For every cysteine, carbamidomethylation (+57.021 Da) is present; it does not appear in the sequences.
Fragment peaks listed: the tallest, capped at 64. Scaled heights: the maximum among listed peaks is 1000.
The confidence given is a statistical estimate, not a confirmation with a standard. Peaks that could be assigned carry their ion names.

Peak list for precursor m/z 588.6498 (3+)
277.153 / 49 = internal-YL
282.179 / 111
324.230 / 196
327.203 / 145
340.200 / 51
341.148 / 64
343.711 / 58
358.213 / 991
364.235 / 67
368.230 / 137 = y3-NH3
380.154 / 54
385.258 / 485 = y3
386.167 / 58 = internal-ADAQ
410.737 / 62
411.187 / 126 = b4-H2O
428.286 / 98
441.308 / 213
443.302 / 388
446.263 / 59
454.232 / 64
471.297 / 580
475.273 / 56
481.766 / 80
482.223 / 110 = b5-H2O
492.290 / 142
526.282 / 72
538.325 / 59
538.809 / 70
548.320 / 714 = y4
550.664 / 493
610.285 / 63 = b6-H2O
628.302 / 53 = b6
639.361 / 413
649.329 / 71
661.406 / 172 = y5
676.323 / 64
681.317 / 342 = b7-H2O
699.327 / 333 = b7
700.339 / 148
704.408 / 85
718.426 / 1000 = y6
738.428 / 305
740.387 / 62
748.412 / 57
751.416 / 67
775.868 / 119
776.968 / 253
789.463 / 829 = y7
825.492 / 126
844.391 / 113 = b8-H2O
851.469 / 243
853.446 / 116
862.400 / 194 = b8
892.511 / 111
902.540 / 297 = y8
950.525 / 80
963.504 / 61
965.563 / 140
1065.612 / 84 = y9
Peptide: ELADAQAYLAGLYPLR (99%)
PTMs: none
Elemental formula: C81H126N20O24
Calculated monoisotopic mass: 1762.9254 Da
Error: +1.2 ppm
Explained intensity: 44%
Backbone bonds with an ion: 8 of 15
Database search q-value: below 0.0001
From protein: Peptidase, M16 (Pitrilysin) family (MXAN_3713, Q1D624)
Species: Myxococcus xanthus
Measured neutral mass: 1762.928 Da

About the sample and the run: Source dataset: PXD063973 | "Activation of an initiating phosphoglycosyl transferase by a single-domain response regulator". Sample origin: Myxococcus xanthus DK 1622. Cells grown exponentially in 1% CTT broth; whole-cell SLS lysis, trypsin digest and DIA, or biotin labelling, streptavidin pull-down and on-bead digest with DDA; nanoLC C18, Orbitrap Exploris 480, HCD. Recorded for this sample: strain: DK1622 background; material: cells. Enzymatic digestion was performed using trypsin. Setup: Orbitrap Exploris 480, HCD.